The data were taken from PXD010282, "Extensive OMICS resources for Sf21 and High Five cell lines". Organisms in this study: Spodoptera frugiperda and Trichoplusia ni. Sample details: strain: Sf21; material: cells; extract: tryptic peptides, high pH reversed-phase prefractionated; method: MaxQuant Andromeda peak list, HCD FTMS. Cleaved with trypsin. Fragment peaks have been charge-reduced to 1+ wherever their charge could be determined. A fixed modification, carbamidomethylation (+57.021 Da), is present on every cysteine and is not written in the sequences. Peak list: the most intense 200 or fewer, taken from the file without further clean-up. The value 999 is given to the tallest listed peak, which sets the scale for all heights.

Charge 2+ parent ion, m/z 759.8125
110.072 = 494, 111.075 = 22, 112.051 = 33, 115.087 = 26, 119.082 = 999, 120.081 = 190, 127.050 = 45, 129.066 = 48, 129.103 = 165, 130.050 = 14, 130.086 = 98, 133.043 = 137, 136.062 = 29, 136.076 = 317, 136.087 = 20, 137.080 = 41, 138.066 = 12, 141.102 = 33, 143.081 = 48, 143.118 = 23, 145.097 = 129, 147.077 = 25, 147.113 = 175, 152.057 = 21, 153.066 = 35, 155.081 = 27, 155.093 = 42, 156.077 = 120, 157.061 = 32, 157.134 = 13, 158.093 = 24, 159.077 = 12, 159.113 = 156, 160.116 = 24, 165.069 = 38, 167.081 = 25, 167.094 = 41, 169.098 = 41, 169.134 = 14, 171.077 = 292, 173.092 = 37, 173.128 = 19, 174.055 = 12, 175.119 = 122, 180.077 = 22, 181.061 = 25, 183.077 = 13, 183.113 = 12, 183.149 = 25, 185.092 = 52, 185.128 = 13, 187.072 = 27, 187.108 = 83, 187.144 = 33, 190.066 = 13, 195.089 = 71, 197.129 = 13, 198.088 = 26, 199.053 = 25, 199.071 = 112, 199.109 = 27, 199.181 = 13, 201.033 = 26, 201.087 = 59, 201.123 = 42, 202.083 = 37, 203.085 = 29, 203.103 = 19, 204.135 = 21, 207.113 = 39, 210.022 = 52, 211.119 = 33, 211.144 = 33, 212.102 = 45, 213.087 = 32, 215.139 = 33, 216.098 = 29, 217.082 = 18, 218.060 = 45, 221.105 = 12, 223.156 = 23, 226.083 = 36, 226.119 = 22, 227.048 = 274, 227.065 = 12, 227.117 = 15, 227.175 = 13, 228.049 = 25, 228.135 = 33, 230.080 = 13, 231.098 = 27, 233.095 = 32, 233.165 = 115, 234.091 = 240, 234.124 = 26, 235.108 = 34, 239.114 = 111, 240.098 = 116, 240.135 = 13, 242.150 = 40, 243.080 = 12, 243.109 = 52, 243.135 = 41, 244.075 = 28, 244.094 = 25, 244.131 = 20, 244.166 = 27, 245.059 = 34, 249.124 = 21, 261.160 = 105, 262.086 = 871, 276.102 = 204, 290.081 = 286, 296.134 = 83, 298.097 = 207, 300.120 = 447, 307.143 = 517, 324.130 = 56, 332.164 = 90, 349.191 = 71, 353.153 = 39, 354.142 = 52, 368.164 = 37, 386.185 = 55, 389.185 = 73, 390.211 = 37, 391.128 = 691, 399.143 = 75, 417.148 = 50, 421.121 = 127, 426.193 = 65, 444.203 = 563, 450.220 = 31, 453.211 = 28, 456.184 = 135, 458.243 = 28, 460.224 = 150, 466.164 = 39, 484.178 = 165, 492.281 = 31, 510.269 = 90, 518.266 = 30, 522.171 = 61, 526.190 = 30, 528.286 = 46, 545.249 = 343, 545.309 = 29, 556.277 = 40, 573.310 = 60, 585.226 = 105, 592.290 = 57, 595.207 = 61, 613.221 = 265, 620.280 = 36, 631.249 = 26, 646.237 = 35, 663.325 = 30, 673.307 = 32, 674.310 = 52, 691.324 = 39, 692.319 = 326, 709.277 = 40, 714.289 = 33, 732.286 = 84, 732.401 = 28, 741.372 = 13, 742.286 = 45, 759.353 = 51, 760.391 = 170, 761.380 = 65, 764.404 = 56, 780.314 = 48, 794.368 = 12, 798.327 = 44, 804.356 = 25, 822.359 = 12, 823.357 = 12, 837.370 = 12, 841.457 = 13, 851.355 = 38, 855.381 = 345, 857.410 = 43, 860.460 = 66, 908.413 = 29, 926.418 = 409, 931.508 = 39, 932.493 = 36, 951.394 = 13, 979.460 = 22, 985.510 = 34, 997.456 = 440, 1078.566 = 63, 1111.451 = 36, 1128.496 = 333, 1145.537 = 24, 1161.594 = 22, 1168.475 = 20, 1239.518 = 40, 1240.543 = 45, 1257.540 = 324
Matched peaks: 147.113 y1 +K, 307.143 y2 +C, 444.203 y3 +H, 545.249 y4 +T, 692.319 y5 +F, 855.381 y6 +Y, 926.418 y7 +A, 997.456 y8 +A, 1128.496 y9 +M, 1257.540 y10 +E, 262.086 b2 +TC, 391.128 b3 +E, 522.171 b4 +M, 129.103 y1-H2O, 130.086 y1-NH3, 426.193 y3-H2O, 674.310 y5-H2O, 837.370 y6-H2O, 908.413 y7-H2O, 1239.518 y10-H2O, 244.075 b2-H2O, 646.237 b6-H2O, 234.091 a2, 115.087 int AA-CO, 143.081 int AA, 203.085 int MA, 207.113 int AY-CO, 211.119 int TH-CO, 221.105 int TH-H2O, 235.108 int AY, 239.114 int TH, 249.124 int FT, 290.081 int CE, 298.097 int HC, 386.185 int FTH, 399.143 int THC, 421.121 int CEM, 453.211 int AAYF, 110.072 imm(H), 120.081 imm(F), 133.043 imm(C(cam)), 136.076 imm(Y), 111.075 imm(H) M+1, 137.080 imm(Y) M+1
Peptide: TCEMAAYFTHCK
Match confidence: high
Elemental formula: C64H95N17O20S3 | Monoisotopic mass: 1517.6101 Da | Precursor mass error: +0.2 ppm | Explained intensity: 49% | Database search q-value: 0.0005 | Neutral mass: 1517.610 Da | Order not fixed by the main ion series: T1-C2